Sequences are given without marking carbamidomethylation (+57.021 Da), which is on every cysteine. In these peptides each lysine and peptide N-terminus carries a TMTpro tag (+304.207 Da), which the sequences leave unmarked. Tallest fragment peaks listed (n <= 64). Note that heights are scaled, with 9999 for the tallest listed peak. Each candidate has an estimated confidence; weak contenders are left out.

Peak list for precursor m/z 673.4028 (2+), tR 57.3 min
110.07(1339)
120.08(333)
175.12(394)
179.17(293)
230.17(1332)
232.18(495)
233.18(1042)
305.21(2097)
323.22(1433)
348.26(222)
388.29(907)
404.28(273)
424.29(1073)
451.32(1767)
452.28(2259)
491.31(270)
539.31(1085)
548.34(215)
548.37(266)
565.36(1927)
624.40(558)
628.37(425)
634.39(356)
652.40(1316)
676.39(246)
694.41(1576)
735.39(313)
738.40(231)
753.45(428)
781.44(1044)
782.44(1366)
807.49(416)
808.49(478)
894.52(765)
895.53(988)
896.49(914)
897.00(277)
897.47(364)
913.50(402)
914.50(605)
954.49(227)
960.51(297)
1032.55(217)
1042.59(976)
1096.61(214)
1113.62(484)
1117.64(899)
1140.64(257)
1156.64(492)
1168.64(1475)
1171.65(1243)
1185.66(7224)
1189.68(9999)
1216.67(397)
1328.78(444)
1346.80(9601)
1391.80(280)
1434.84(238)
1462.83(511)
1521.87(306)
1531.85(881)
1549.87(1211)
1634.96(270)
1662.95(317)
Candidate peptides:
- FLESGGK - very strong
PTMs: only the fixed ones
Molecular formula: C49[13C]14H102N10[15N]4O17
Calculated mass: 1344.7898 Da
Explained intensity: 22%
Backbone bonds with an ion: 5 of 6
Species: Rattus norvegicus
Residues whose order the peaks leave open: none
Assigned peaks: {"452.28": "b1", "305.21": "cleaved tag", "565.36": "b2", "451.32": "y1", "694.41": "b3", "652.40": "y4", "424.29": "a1", "781.44": "b4", "894.52": "y6", "753.45": "a4", "634.39": "y4-H2O", "120.08": "imm. F", "491.31": "y2-NH3", "676.39": "b3-H2O", "548.34": "y3-NH3"}

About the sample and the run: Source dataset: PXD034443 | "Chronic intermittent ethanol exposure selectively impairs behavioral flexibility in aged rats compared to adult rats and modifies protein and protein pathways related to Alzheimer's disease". Organism: Rattus norvegicus. Sample details: material: hippocampus; time: aged (70 weeks old at start); tmt mix: ethanol gavage and water gavage rats; fraction: 11. The peptides result from digestion with trypsin. The peptides were measured on Q Exactive HF.